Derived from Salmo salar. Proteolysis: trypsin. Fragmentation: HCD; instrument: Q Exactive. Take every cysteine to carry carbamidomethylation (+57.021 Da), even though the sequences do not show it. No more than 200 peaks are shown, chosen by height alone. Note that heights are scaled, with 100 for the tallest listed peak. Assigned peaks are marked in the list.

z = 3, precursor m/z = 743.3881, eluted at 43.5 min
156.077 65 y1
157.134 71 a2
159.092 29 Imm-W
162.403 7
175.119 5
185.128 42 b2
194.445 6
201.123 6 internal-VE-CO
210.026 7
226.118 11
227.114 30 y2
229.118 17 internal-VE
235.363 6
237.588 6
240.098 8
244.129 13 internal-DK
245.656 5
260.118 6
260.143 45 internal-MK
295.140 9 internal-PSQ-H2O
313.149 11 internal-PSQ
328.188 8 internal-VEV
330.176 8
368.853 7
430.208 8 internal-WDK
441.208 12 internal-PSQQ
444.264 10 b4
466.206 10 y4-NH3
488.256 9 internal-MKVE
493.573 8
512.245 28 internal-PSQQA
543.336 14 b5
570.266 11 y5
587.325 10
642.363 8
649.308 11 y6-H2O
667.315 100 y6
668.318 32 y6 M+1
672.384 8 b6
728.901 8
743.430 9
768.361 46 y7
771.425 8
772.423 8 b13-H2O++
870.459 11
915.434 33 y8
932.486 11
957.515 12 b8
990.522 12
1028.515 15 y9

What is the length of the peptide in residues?
19 residues in total.

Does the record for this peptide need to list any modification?
No, none.

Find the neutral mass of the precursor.
2227.142 Da, calculated as (m/z − 1.00728) × 3.

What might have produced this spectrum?
  AIMKVEVWDKLFTPSQQAH - 0.99

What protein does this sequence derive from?
Cytolysin RTX-A-like (LOC106607311, A0A1S3S5L1), residues 165 to 183; it is shared, with other genes numbering 1.

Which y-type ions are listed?
y1, y2, y5, y6, y7, y8 and y9.

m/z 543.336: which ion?
Identity of m/z 543.336: b5 - the first 5 residues (AIMKV), charge 1+.

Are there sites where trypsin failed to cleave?
Number missed: 2, directly after K4 and K10.